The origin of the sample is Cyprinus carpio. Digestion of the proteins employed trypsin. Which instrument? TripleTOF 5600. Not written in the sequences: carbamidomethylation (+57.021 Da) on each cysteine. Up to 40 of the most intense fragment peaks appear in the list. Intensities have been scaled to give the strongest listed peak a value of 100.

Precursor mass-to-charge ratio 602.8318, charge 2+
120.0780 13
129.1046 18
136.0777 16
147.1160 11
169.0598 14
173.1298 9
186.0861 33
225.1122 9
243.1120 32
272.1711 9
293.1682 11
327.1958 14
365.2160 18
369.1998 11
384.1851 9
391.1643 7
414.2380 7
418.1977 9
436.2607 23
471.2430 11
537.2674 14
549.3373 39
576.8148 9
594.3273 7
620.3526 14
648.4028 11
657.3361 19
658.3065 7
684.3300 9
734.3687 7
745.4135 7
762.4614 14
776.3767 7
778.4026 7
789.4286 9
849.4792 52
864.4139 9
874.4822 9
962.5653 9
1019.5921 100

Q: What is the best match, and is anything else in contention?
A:
#1 GQGLSNVIAFAK (confidence 90%)

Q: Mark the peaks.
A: {"120.0780": "immonium F", "169.0598": "b2-NH3", "186.0861": "b2", "243.1120": "b3", "365.2160": "y3", "436.2607": "y4", "549.3373": "y5", "594.3273": "precursor-NH3^2+", "648.4028": "y6", "745.4135": "y7-NH3", "762.4614": "y7", "849.4792": "y8", "962.5653": "y9", "1019.5921": "y10"}

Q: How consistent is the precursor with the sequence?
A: The expected m/z is 602.8379, making the error -10.1 ppm.

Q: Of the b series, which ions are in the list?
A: b2 and b3.

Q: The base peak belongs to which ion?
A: m/z: 1019.5921 | Ion: y10 | Description: the last 10 residues (GLSNVIAFAK), charge 1+

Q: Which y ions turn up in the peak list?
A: y3, y4, y5, y6, y7, y8, y9 and y10.